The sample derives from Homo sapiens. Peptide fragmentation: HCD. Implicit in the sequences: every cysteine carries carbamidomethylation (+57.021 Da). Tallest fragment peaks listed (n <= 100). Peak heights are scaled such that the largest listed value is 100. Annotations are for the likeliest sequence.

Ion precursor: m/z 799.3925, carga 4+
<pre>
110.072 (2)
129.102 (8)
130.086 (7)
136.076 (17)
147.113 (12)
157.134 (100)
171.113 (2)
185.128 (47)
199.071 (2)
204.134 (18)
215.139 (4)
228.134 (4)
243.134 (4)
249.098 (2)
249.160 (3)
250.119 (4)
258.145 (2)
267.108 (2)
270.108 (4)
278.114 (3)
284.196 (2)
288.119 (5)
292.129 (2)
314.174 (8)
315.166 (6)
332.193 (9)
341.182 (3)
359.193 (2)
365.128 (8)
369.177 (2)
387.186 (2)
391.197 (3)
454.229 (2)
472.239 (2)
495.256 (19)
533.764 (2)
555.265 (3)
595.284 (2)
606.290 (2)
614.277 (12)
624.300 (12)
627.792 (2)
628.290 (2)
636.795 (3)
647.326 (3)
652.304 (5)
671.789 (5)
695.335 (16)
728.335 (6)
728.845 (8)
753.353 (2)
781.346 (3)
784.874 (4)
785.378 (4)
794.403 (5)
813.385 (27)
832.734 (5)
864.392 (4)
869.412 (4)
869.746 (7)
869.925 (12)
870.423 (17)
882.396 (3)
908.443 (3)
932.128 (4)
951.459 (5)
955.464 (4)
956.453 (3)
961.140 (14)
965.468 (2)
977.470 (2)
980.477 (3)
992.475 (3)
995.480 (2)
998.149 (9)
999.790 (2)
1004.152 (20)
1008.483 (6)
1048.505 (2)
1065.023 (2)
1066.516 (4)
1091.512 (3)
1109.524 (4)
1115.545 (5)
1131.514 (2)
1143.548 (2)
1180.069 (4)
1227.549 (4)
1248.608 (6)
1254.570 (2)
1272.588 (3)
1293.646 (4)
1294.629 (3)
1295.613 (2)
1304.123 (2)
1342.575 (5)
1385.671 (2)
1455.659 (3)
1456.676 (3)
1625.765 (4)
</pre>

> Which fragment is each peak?
292.129: y(2)
1227.549: y(10)
614.277: y(10)++
1342.575: y(11)
671.789: y(11)++
1455.659: y(12)
728.335: y(12)++
784.874: y(13)++
1625.765: y(14)
813.385: y(14)++
869.925: y(15)++
951.459: y(16)++
1008.483: y(17)++
1065.023: y(18)++
1115.545: y(19)++
1180.069: y(20)++
1248.608: y(21)++
832.734: y(21)+++
908.443: y(23)+++
932.128: y(24)+++
961.140: y(25)+++
1004.152: y(26)+++
185.128: b(2)
314.174: b(3)
472.239: b(5)
965.468: b(9)
1066.516: b(10)
533.764: b(10)++
1293.646: b(12)
647.326: b(12)++
1304.123: y(22)-NH3++
454.229: b(5)-H2O
1048.505: b(10)-H2O
157.134: a(2)
171.113: AV internal
215.139: TL internal
228.134: VQ internal
243.134: LE internal
249.098: HE-H2O internal
250.119: NY-CO internal
258.145: SAV internal
267.108: HE internal
270.108: ESA-H2O internal
278.114: NY internal
284.196: IGL internal
288.119: ESA internal
387.186: ESAV internal
391.197: LNY internal
110.072: imm H
136.076: imm Y
785.378: y(13)++ isotope
870.423: y(15)++ isotope

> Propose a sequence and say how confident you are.
ALESAVQHETLNYIGLLDCVAEYQGKLC (prob. 99%)

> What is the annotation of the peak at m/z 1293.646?
The peak at m/z 1293.646 is assigned to b(12), which represents the first 12 residues (ALESAVQHETLN), charge 1+.

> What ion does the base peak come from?
The peak at m/z 157.134 is the ion a(2), which here means the first 2 residues (AL), charge 1+, minus CO.